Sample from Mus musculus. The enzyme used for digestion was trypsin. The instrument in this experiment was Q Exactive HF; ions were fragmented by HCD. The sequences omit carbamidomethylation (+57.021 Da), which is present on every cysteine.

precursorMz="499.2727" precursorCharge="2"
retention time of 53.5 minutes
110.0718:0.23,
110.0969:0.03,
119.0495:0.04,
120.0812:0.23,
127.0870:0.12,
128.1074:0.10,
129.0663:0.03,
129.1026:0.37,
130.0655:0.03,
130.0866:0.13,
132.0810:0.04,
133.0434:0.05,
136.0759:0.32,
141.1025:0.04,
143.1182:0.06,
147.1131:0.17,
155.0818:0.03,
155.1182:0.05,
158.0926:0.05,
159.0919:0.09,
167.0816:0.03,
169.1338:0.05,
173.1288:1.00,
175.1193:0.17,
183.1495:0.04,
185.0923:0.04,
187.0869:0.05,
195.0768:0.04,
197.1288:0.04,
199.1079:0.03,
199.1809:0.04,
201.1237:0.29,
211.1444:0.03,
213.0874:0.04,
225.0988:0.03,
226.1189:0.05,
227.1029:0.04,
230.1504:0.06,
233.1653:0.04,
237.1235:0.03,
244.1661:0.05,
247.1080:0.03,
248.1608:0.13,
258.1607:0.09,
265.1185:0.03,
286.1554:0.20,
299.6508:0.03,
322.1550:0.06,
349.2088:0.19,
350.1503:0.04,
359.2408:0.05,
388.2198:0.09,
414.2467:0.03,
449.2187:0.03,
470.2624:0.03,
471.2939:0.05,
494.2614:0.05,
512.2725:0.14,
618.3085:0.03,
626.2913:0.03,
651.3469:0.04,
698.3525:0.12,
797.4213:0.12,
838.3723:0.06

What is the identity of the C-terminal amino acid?
Lysine (K)

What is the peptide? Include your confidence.
TVVWYTTK
Confidence: 0.99

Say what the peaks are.
129.1026 y1-H2O | 130.0866 y1-NH3 | 136.0759 imm. Y | 147.1131 y1 | 159.0919 imm. W | 173.1288 a2 | 201.1237 b2 | 230.1504 y2-H2O | 237.1235 int(YT-CO) | 247.1080 int(YT-H2O) | 248.1608 y2 | 258.1607 int(VW-CO) | 265.1185 int(YT) | 286.1554 int(VW) | 322.1550 int(WY-CO) | 349.2088 y3 | 350.1503 int(WY) | 449.2187 int(VWY) | 494.2614 y4-H2O | 512.2725 y4 | 698.3525 y5 | 797.4213 y6

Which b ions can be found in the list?
b2.